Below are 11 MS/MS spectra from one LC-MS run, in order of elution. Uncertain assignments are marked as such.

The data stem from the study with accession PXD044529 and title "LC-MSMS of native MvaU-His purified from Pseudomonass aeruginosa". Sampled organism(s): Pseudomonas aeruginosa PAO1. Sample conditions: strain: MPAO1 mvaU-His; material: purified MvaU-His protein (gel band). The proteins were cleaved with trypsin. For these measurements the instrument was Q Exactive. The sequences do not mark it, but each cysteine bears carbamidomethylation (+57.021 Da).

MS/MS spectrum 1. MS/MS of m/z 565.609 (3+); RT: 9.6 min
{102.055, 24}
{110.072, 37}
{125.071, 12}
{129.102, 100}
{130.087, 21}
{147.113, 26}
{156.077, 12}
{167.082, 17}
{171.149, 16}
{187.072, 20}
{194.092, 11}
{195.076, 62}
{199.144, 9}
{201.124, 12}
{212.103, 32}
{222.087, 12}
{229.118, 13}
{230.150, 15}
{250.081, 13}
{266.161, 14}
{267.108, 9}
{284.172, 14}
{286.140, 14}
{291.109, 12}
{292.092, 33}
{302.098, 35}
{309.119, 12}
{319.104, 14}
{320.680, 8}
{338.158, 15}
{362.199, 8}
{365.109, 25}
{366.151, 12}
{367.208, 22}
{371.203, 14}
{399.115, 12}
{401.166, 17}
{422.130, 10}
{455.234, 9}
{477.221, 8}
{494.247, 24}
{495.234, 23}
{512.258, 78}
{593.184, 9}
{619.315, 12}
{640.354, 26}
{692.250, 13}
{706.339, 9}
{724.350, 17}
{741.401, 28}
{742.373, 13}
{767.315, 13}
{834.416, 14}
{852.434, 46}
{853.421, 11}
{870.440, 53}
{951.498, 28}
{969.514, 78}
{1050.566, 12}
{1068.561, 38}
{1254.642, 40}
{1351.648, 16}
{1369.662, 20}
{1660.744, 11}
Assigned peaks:
147.11 → y(1)
284.17 → y(2)
455.23 → y(4)
512.26 → y(5)
640.35 → y(6)
320.68 → y(6)^2
741.40 → y(7)
371.20 → y(7)^2
870.44 → y(8)
969.51 → y(9)
1254.64 → y(12)
1369.66 → y(13)
212.10 → b(2)
129.10 → y(1)-18
130.09 → y(1)-17
266.16 → y(2)-18
495.23 → y(5)-17
362.20 → y(7)-18^2
852.43 → y(8)-18
853.42 → y(8)-17
951.50 → y(9)-18
1050.57 → y(10)-18
619.32 → y(12)-17^2
1351.65 → y(13)-18
194.09 → b(2)-18
195.08 → b(2)-17
309.12 → b(3)-17
171.15 → int(VV-28)
187.07 → int(GE)
199.14 → int(VV)
201.12 → int(EV-28)
229.12 → int(EV)
230.15 → int(TK)
286.14 → int(GEV)
302.10 → int(N(deam)GE)
366.15 → int(GGNH)
401.17 → int(N(deam)GEV)
102.06 → imm E
110.07 → imm H
Best hit: NPNN(deam)GEVVETKGGNHK [0.85] / NPN(deam)NGEVVETKGGNHK [0.10]
Too few site-determining ions to place the modification firmly.
Monoisotopic mass: 1693.8020 Da; Protein match: MvaT DNA-binding domain-containing protein (PA2667, Q9I0H1); Protein's organism: Pseudomonas aeruginosa

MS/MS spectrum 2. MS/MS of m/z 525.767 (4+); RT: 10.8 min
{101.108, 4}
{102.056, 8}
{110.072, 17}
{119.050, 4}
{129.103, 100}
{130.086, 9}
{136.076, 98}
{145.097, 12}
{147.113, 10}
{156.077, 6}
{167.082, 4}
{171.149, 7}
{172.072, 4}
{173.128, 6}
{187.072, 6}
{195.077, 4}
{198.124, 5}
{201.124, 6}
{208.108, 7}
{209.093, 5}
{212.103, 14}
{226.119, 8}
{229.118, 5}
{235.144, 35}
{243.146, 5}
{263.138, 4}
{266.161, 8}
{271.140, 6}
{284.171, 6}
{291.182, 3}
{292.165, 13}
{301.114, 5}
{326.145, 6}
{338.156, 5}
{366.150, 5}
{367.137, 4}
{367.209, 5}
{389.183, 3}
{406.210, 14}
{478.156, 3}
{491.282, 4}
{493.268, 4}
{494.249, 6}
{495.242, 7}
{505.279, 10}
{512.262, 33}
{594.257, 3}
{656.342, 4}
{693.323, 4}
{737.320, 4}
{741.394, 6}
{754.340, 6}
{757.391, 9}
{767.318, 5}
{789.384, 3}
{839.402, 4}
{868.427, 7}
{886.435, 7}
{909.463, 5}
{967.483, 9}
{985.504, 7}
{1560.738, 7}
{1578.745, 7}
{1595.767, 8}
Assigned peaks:
147.11 → y(1)
284.17 → y(2)
512.26 → y(5)
741.39 → y(7)
1595.77 → y(15)
263.14 → b(2)
505.28 → b(4)
129.10 → y(1)-18
130.09 → y(1)-17
266.16 → y(2)-18
1578.75 → y(15)-17
789.38 → y(15)-18^2
235.14 → a(2)
243.15 → int(KGG)
366.15 → int(GGNH)
406.21 → int(YKN)
101.11 → imm K
102.06 → imm E
110.07 → imm H
136.08 → imm Y
Best hit: VYKNPEN(deam)GEVVETKGGNHK [0.60] / VYKNPENGEVVETKGGNHK via the M+1 peak [0.30]
Either deamidation, or the instrument picked a heavier isotope.
Protein match: Putative DNA binding protein (A0A7L9EGR2); Protein's organism: Pseudomonas aeruginosa

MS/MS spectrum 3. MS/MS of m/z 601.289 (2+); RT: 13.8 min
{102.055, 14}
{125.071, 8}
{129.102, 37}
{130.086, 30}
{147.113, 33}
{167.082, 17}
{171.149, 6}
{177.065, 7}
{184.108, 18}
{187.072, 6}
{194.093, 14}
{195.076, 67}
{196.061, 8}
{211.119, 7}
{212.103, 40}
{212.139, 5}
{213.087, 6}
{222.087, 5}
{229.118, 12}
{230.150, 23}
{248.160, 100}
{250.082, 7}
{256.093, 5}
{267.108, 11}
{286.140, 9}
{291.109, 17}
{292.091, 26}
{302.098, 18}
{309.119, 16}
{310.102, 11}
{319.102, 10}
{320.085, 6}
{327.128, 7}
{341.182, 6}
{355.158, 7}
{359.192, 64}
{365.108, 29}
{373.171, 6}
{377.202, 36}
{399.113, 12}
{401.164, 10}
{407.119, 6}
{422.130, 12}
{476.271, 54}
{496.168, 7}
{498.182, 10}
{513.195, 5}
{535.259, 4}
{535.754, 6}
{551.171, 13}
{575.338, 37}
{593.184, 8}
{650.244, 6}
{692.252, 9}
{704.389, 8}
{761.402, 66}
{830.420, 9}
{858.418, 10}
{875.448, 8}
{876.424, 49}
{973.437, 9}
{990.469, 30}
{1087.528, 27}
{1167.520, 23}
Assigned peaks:
147.11 → y(1)
248.16 → y(2)
377.20 → y(3)
476.27 → y(4)
575.34 → y(5)
761.40 → y(7)
875.45 → y(8)
990.47 → y(9)
1087.53 → y(10)
212.10 → b(2)
327.13 → b(3)
129.10 → y(1)-18
130.09 → y(1)-17
230.15 → y(2)-18
359.19 → y(3)-18
858.42 → y(8)-17
973.44 → y(9)-17
535.26 → y(10)-18^2
535.75 → y(10)-17^2
194.09 → b(2)-18
195.08 → b(2)-17
309.12 → b(3)-18
310.10 → b(3)-17
184.11 → a(2)
187.07 → int(GE)
213.09 → int(PN(deam))
229.12 → int(EV)
286.14 → int(GEV)
513.20 → int(PN(deam)NGE)
102.06 → imm E
Best hit: NPN(deam)NGEVVETK [0.65] / NPNN(deam)GEVVETK [0.30]
Too few site-determining ions to place the modification firmly.
Protein match: MvaT DNA-binding domain-containing protein (PA2667, Q9I0H1); Protein's organism: Pseudomonas aeruginosa

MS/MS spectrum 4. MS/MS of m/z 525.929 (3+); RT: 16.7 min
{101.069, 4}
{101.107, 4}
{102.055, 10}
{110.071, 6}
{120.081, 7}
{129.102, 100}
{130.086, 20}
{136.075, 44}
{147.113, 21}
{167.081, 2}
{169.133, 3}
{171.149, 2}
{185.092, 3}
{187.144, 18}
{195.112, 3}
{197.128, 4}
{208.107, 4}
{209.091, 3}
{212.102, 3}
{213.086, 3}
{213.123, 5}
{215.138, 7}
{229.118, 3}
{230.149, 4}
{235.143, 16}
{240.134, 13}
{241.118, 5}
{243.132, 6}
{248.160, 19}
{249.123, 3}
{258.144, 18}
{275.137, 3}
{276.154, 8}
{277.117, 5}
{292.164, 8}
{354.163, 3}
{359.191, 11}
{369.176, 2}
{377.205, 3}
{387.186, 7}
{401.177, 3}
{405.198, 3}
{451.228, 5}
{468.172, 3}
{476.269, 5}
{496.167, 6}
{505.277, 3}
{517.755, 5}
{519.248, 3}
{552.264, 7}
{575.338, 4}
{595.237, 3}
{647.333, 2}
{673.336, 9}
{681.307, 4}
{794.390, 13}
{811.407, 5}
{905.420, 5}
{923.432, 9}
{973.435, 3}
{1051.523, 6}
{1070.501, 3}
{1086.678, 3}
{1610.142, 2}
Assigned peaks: -
Best hit: unidentified

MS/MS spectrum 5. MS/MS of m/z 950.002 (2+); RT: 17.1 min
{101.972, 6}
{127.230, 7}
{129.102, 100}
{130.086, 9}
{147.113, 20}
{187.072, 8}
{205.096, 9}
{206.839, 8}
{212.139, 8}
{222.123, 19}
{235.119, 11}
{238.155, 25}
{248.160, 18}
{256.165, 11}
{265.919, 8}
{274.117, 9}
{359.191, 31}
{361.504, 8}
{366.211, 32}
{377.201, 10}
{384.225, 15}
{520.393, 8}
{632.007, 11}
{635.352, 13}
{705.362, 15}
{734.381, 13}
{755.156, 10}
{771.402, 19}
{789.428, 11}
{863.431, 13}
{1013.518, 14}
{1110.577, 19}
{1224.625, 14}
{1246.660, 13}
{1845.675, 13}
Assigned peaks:
147.11 → y(1)
248.16 → y(2)
377.20 → y(3)
1013.52 → y(9)
1110.58 → y(10)
1224.63 → y(11)
256.17 → b(2)
384.23 → b(3)
789.43 → b(6)
705.36 → b(12)^2
129.10 → y(1)-18
130.09 → y(1)-17
359.19 → y(3)-18
238.16 → b(2)-18
366.21 → b(3)-18
771.40 → b(6)-18
187.07 → int(GE)
235.12 → int(PH)
Best hit: (fo)-VKQYKNPHTGEVIETK [0.75] / VK(fo)QYKNPHTGEVIETK [0.10]
Too few site-determining ions to place the modification firmly.
Protein match: MvaT (mvaT, Q9HW86); Protein's organism: Pseudomonas aeruginosa

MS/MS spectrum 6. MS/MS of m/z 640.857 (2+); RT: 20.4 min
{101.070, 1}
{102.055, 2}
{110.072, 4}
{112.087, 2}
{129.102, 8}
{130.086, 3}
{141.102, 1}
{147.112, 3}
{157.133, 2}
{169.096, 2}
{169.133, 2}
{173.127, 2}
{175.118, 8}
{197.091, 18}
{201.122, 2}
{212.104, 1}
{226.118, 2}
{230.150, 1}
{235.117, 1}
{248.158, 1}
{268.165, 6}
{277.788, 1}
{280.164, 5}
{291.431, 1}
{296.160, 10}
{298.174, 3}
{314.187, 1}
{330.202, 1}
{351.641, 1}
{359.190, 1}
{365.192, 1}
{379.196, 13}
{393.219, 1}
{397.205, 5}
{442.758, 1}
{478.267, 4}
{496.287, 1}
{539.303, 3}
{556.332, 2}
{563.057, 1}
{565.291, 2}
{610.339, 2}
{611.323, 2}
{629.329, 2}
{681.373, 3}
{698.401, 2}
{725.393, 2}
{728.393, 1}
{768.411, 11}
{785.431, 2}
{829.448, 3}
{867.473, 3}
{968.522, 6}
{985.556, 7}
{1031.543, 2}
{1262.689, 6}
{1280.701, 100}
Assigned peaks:
175.12 → y(1)
556.33 → y(4)
698.40 → y(6)
785.43 → y(7)
393.22 → y(7)^2
442.76 → y(8)^2
985.56 → y(9)
197.09 → b(2)
296.16 → b(3)
397.21 → b(4)
725.39 → b(8)
314.19 → y(2)-17
539.30 → y(4)-17
610.34 → y(5)-17
681.37 → y(6)-17
768.41 → y(7)-17
867.47 → y(8)-17
968.52 → y(9)-17
379.20 → b(4)-18
478.27 → b(5)-18
565.29 → b(6)-18
169.10 → a(2)
268.17 → a(3)
1280.70 → precursor
173.13 → int(VT-28)
201.12 → int(VT)
226.12 → int(PQ)
280.16 → int(PVT-18)
298.17 → int(PVT)
359.19 → int(TVSA)
101.07 → imm Q
112.09 → imm R-17
Best hit: (fo)-APVTVSAAPQRR [0.90]
Monoisotopic mass: 1279.6997 Da; Protein match: MvaT DNA-binding domain-containing protein (PA2667, Q9I0H1); Protein's organism: Pseudomonas aeruginosa

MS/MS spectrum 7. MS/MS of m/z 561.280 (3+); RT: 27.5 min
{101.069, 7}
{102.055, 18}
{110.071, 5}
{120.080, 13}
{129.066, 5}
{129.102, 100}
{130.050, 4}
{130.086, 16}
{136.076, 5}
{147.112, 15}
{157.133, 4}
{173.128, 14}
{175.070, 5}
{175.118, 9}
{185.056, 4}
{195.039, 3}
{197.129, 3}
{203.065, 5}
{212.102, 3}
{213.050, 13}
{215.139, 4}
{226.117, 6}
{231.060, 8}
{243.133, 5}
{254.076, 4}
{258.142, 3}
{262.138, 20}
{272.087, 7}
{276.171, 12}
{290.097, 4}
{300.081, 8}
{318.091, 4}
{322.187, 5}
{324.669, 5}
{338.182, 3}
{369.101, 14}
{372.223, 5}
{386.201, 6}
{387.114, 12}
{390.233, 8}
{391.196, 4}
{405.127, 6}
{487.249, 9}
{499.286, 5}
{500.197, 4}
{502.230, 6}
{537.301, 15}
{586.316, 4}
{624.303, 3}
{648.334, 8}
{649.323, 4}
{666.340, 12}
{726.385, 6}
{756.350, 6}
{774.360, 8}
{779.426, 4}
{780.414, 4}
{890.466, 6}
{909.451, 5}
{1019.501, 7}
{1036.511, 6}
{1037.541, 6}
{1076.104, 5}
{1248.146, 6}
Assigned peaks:
147.11 → y(1)
262.14 → y(2)
390.23 → y(3)
537.30 → y(4)
666.34 → y(5)
779.43 → y(6)
726.39 → y(12)^2
231.06 → b(2)
318.09 → b(3)
405.13 → b(4)
774.36 → b(7)
129.10 → y(1)-18
130.09 → y(1)-17
372.22 → y(3)-18
648.33 → y(5)-18
324.67 → y(5)-18^2
890.47 → y(7)-18
1019.50 → y(8)-17
213.05 → b(2)-18
300.08 → b(3)-18
387.11 → b(4)-18
500.20 → b(5)-18
756.35 → b(7)-18
203.07 → a(2)
290.10 → a(3)
175.07 → int(SS)
215.14 → int(EL-28)
243.13 → int(EL)
276.17 → int(FK)
386.20 → int(KQE)
391.20 → int(FKD)
499.29 → int(LKQE)
101.07 → imm Q
102.06 → imm E
120.08 → imm F
Best hit: (fo)-SDSSLKQELEFKDK [0.85]
Monoisotopic mass: 1680.8206 Da; Protein match: MvaT DNA-binding domain-containing protein (PA2667, Q9I0H1); Protein's organism: Pseudomonas aeruginosa

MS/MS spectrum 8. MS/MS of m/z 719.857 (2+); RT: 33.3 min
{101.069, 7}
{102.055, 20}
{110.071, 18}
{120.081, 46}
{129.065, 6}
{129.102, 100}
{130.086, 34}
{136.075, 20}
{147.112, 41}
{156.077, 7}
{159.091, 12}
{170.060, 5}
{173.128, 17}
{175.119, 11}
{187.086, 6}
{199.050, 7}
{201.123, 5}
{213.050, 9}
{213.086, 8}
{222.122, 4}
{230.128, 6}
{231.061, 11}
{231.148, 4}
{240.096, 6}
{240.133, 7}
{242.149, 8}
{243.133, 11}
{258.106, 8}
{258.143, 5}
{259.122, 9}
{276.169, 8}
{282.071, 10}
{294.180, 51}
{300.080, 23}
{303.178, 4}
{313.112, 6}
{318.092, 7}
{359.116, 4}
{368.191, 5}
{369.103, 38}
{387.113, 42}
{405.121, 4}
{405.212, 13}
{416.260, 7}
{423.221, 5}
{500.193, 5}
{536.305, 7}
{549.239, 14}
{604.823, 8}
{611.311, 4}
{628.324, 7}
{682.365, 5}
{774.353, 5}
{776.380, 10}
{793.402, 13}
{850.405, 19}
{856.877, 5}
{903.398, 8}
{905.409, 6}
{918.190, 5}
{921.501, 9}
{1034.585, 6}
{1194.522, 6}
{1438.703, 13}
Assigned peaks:
147.11 → y(1)
294.18 → y(2)
423.22 → y(3)
536.31 → y(4)
793.40 → y(6)
921.50 → y(7)
1034.59 → y(8)
604.82 → y(10)^2
231.06 → b(2)
318.09 → b(3)
405.12 → b(4)
774.35 → b(7)
903.40 → b(8)
129.10 → y(1)-18
130.09 → y(1)-17
276.17 → y(2)-18
405.21 → y(3)-18
776.38 → y(6)-17
213.05 → b(2)-18
300.08 → b(3)-18
387.11 → b(4)-18
500.19 → b(5)-18
1438.70 → precursor
173.13 → int(SL-28)
201.12 → int(SL)
240.10 → int(QE-18)
243.13 → int(EL)
258.11 → int(QE)
101.07 → imm Q
102.06 → imm E
120.08 → imm F
Best hit: (fo)-SDSSLKQELEFK [0.85]
Monoisotopic mass: 1437.6987 Da; Protein match: MvaT DNA-binding domain-containing protein (PA2667, Q9I0H1); Protein's organism: Pseudomonas aeruginosa

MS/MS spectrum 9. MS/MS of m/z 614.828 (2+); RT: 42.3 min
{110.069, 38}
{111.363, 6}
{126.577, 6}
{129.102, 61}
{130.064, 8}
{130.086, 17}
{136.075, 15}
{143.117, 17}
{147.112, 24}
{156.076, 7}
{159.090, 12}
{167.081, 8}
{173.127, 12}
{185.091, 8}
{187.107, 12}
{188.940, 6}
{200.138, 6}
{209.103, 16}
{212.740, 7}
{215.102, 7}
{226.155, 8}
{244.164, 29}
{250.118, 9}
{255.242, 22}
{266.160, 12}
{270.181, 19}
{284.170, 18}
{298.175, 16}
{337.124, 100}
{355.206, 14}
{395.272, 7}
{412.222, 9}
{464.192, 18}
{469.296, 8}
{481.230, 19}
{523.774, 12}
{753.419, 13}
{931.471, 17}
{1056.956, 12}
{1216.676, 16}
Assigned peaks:
147.11 → y(1)
284.17 → y(2)
355.21 → y(3)
931.47 → y(7)
185.09 → b(2)
298.18 → b(3)
412.22 → b(4)
129.10 → y(1)-18
130.09 → y(1)-17
266.16 → y(2)-18
167.08 → b(2)-18
270.18 → a(3)
464.19 → int(NYW)
110.07 → imm H
136.08 → imm Y
159.09 → imm W
Best hit: (fo)-VGINYWLAHK [0.90]
Monoisotopic mass: 1227.6400 Da; Protein match: Alpha-lactalbumin (LALBA, P00711); Protein's organism: Bos taurus

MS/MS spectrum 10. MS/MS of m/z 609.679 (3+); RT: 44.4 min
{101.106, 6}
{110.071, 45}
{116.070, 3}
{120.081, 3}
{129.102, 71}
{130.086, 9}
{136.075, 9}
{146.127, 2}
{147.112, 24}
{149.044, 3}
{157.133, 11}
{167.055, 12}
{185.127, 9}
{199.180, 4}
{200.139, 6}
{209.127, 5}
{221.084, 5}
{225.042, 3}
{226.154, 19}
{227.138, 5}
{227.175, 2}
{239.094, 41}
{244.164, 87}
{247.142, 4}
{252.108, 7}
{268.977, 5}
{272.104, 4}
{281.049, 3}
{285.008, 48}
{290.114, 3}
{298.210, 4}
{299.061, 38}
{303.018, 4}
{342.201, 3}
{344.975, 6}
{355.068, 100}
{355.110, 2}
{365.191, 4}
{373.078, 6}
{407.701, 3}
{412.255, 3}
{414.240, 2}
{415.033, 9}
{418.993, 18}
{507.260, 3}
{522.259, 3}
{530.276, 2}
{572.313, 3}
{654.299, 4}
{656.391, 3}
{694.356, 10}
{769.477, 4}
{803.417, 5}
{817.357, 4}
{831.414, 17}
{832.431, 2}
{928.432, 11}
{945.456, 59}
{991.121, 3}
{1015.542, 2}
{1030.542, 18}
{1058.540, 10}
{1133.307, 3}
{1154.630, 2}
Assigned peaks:
147.11 → y(1)
244.16 → y(2)
656.39 → y(6)
769.48 → y(7)
694.36 → b(6)
831.41 → b(7)
945.46 → b(8)
1058.54 → b(9)
129.10 → y(1)-18
130.09 → y(1)-17
226.15 → y(2)-18
227.14 → y(2)-17
407.70 → b(7)-17^2
928.43 → b(8)-17
101.11 → a(1)
803.42 → a(7)
1030.54 → a(9)
272.10 → int(GMT-18)
290.11 → int(GMT)
298.21 → int(IIA)
342.20 → int(ILD)
365.19 → int(LHN)
412.26 → int(NIIA)
110.07 → imm H
136.08 → imm Y
Best hit: KYGMTLHNIIAILDPK [0.90]
Monoisotopic mass: 1826.0124 Da; Protein match: MvaT DNA-binding domain-containing protein (PA2667, Q9I0H1); Protein's organism: Pseudomonas aeruginosa

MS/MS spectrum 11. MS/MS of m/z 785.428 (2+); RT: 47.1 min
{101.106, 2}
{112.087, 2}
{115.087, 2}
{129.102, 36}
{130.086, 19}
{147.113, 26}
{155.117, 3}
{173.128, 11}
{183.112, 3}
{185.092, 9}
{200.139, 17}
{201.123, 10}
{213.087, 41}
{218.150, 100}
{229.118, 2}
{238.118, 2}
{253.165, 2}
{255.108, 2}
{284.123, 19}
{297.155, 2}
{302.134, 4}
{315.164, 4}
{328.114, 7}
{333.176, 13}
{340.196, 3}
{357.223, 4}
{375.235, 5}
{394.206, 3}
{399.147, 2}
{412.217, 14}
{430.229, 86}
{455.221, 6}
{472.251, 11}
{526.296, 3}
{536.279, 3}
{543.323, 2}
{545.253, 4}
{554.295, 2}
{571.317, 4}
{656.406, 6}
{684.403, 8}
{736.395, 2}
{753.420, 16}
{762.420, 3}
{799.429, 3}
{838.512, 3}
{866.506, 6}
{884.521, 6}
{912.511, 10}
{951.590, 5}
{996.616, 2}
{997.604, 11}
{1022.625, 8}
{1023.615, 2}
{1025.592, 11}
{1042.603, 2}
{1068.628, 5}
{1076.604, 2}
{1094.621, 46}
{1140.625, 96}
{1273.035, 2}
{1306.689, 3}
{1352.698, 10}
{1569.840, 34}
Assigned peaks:
147.11 → y(1)
218.15 → y(2)
333.18 → y(3)
430.23 → y(4)
545.25 → y(5)
201.12 → b(2)
357.22 → b(3)
472.25 → b(4)
571.32 → b(5)
684.40 → b(6)
799.43 → b(7)
912.51 → b(8)
1025.59 → b(9)
1140.63 → b(10)
1352.70 → b(12)
129.10 → y(1)-18
130.09 → y(1)-17
200.14 → y(2)-18
315.16 → y(3)-18
412.22 → y(4)-18
753.42 → y(7)-18
183.11 → b(2)-18
340.20 → b(3)-17
455.22 → b(4)-17
554.30 → b(5)-17
173.13 → a(2)
543.32 → a(5)
656.41 → a(6)
884.52 → a(8)
997.60 → a(9)
1569.84 → precursor
185.09 → int(DP-28)
213.09 → int(DP)
229.12 → int(IS(fo))
284.12 → int(PDA)
328.11 → int(DPD)
399.15 → int(DPDA)
101.11 → imm K
112.09 → imm R-17
Best hit: SLRDVIS(fo)LLDPDAK [0.60]